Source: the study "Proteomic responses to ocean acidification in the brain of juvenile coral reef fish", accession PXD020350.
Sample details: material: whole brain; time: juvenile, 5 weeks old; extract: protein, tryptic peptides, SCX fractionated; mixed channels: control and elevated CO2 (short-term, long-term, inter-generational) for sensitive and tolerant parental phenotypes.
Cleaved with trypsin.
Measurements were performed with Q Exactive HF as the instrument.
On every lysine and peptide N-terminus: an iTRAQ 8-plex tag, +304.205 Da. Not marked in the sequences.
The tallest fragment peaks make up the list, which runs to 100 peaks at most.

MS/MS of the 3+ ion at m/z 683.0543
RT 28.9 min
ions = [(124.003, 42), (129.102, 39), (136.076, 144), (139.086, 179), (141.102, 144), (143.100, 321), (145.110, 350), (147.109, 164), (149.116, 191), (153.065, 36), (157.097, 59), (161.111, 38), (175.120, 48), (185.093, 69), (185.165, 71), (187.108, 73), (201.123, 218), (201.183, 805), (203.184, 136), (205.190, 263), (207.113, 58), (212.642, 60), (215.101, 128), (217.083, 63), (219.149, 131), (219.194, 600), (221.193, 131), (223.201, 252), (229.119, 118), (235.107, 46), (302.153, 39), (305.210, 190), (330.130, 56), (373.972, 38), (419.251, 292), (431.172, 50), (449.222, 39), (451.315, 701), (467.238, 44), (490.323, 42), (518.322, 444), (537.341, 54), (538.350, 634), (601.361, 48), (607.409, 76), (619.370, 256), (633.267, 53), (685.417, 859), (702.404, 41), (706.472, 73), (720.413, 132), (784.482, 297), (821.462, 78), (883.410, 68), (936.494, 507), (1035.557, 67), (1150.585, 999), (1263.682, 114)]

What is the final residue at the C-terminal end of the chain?
Lysine, symbol K.

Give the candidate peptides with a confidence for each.
NVTTTDVDIVFSK (confidence 99%)

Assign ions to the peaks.
1150.585 b8
685.417 y3
451.315 y1
538.350 y2
936.494 b6
518.322 b2
784.482 y4
419.251 b1
619.370 b3
201.123 internal-VT
305.210 cleaved tag
720.413 b4
215.101 internal-DV
229.119 internal-DI
1263.682 b9
821.462 b5
187.108 internal-DV-CO
1035.557 b7
217.083 internal-TD
207.113 internal-FS-CO
330.130 internal-DVD
601.361 b3-H2O
235.107 internal-FS
490.323 a2
702.404 b4-H2O

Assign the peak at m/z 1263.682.
Peak m/z 1263.682 -> b9: the first 9 residues (NVTTTDVDI), charge 1+.

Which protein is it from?
Tubulin polymerization-promoting protein family member 2 (A0A3Q1F4A0), residues 50 to 62.